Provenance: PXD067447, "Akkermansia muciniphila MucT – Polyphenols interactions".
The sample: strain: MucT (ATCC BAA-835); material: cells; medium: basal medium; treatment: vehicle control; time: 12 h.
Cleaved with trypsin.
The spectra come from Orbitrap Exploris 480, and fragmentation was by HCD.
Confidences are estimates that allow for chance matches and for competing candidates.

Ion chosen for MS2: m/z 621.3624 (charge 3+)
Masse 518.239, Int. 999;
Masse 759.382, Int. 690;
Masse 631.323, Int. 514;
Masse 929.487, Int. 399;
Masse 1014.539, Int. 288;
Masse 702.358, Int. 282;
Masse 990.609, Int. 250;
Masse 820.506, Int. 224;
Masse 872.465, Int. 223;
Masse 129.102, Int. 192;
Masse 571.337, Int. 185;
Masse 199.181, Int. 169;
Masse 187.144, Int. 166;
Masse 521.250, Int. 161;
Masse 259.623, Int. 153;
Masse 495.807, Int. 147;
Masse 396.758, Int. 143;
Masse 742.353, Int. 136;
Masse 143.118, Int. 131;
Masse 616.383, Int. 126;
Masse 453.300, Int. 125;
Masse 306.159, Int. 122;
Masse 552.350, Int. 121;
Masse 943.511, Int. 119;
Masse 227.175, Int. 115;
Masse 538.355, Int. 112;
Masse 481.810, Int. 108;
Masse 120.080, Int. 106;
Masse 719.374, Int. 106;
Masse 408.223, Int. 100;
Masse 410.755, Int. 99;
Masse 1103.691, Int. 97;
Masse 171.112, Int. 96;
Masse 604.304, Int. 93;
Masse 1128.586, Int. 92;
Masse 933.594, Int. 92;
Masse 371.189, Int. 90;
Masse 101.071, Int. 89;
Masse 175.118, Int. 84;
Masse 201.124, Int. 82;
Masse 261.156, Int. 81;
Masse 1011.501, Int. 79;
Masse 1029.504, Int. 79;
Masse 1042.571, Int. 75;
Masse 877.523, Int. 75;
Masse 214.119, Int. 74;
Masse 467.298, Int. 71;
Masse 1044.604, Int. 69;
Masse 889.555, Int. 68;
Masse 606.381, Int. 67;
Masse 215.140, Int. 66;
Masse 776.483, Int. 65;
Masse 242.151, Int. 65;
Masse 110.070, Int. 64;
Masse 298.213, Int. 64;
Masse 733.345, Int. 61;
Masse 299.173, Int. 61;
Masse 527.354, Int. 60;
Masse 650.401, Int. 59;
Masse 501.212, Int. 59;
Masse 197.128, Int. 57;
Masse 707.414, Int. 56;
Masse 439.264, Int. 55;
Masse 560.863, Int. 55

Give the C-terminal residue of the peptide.
That is methionine (M).

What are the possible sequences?
TLKHGLGLLGIQLPDRM
Confidence: 99%

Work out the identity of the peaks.
306.159 y2
518.239 y4
259.623 y4^2+
631.323 y5
759.382 y6
872.465 y7
929.487 y8
1042.571 y9
215.140 b2
650.401 b6
707.414 b7
820.506 b8
410.755 b8^2+
933.594 b9
467.298 b9^2+
990.609 b10
495.807 b10^2+
1103.691 b11
552.350 b11^2+
616.383 b12^2+
501.212 y4-NH3
742.353 y6-NH3
371.189 y6-H2O^2+
197.128 b2-H2O
187.144 a2
143.118 int GL-CO
171.112 int GL
199.181 int LL-CO
227.175 int LL
242.151 int IQ
299.173 int GIQ
101.071 immonium Q
110.070 immonium H

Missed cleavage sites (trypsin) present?
Yes, 2: after K3 and R16.

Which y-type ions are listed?
y2, y4, y5, y6, y7, y8 and y9.

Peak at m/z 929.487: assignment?
m/z: 929.487 | Ion: y8 | Description: the last 8 residues (GIQLPDRM), charge 1+

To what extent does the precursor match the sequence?
Error +2.5 ppm vs. calculated m/z 621.3609.